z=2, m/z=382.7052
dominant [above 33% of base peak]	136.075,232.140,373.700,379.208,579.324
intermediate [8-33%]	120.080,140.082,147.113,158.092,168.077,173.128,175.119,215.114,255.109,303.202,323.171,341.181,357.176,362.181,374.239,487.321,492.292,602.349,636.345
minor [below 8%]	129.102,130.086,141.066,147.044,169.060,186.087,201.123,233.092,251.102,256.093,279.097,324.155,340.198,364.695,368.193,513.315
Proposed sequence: QGSLFGR
Confidence: 0.99
PTMs: none
Elemental formula: C33H53N11O10
Calculated monoisotopic mass: 763.3977 Da
Mass error: -2.4 ppm
Explained intensity: 65%
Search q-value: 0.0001
Species: Marchantia polymorpha
Measured neutral mass: 763.396 Da
Annotation: 379.208 y3 | 373.700 prec-H2O++ | 232.140 y2 | 579.324 y5 | 636.345 y6 | 175.119 y1 | 168.077 b2-H2O | 492.292 y4 | 120.080 imm F | 158.092 a2 | 173.128 internal SL-CO | 215.114 y2-NH3 | 255.109 b3-H2O | 362.181 y3-NH3 | 169.060 b2-NH3 | 201.123 internal SL | 368.193 b4-H2O | 186.087 b2 | 256.093 b3-NH3

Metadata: This sample is of Marchantia polymorpha origin. The protease here was trypsin. The spectra come from Orbitrap Exploris 480, and fragmentation was by HCD.